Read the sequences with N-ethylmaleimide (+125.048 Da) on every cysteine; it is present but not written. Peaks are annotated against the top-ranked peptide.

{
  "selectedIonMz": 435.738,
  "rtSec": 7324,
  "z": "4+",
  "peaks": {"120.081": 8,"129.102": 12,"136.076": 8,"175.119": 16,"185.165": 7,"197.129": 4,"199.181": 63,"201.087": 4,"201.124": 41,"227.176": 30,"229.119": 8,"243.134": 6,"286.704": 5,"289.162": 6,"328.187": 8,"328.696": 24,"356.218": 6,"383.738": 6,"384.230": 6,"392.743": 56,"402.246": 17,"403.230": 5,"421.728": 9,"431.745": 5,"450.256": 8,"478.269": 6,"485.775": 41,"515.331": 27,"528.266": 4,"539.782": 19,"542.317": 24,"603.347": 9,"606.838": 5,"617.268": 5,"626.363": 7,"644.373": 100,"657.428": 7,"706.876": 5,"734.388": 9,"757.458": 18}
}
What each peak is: y4++ (286.704) | y6++ (392.743) | y7++ (450.256) | y8++ (485.775) | y9++ (542.317) | y10++ (606.838) | y12++ (706.876) | b3+ (328.187) | b5+ (528.266) | y1-H2O+ (129.102) | y6-H2O++ (383.738) | y6-NH3++ (384.230)
Match: VDLAEELADPDRIRK
Certainty: confident
Next best: -
Explained intensity: 28% | Bond coverage: 7 of 14 | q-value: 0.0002 | Measured neutral mass: 1738.923 Da | Order taken from the database: V1-L3, A4-E5, P10-D11, R12-K15

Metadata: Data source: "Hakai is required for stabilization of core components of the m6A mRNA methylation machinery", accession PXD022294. The sample under study is from Drosophila melanogaster. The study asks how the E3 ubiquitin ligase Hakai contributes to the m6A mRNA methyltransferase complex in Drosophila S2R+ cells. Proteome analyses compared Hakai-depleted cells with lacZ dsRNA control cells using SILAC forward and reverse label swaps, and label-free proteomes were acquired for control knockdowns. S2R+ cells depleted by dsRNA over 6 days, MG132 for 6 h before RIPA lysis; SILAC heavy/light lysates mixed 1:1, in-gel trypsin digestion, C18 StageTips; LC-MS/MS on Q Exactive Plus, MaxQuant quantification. Conditions of this sample: strain: S2R+; material: cells; genotype: control knockdown (lacZ dsRNA). Digest: trypsin. Recorded with HCD fragmentation (instrument: Q Exactive Plus).